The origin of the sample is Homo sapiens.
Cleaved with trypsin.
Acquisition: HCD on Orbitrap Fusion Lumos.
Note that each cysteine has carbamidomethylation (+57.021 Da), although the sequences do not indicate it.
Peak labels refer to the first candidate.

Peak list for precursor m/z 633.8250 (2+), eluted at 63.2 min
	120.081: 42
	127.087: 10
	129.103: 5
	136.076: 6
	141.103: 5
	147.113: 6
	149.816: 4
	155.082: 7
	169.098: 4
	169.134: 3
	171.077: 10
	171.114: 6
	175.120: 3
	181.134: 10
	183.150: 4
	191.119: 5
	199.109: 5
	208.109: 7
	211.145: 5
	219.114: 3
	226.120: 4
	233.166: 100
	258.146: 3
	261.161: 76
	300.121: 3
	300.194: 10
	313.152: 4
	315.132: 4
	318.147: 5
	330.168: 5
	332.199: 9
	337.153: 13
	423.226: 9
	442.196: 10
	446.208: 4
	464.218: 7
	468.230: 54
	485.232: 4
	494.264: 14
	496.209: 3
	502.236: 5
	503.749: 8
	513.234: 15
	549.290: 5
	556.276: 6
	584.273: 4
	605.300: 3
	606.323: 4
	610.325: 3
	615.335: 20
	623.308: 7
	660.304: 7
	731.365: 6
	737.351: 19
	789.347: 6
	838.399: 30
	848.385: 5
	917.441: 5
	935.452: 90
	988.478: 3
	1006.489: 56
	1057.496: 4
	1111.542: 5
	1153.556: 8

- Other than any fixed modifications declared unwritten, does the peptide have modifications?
  No, nothing to report.

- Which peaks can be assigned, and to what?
  F immonium (120.081), y1-H2O (129.103), internal AP-CO (141.103), y1 (147.113), internal AP (169.098), internal PT-CO (171.114), internal FA-CO (191.119), internal PT (199.109), internal FA (219.114), a2 (233.166), y2-H2O (258.146), b2 (261.161), internal PTN (313.152), internal NEA (315.132), b3 (332.199), y3 (423.226), internal PTNE (442.196), y8 2+ (468.230), y4 (494.264), y9 2+ (503.749), internal PTNEA (513.234), y5-H2O (605.300), y5 (623.308), internal PTNEAF (660.304), y6 (737.351), y7 (838.399), y8-H2O (917.441), y8 (935.452), y9-H2O (988.478), y9 (1006.489), y10 (1153.556)

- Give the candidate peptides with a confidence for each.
  #1 LFAPTNEAFEK - 99%

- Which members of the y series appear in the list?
  y1, y3, y4, y5, y6, y7, y8, y9 and y10.

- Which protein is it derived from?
  Periostin (POSTN, Q15063), residues 271 to 281.

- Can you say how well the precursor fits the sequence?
  Compared with the calculated m/z (633.8219), the error amounts to +4.9 ppm.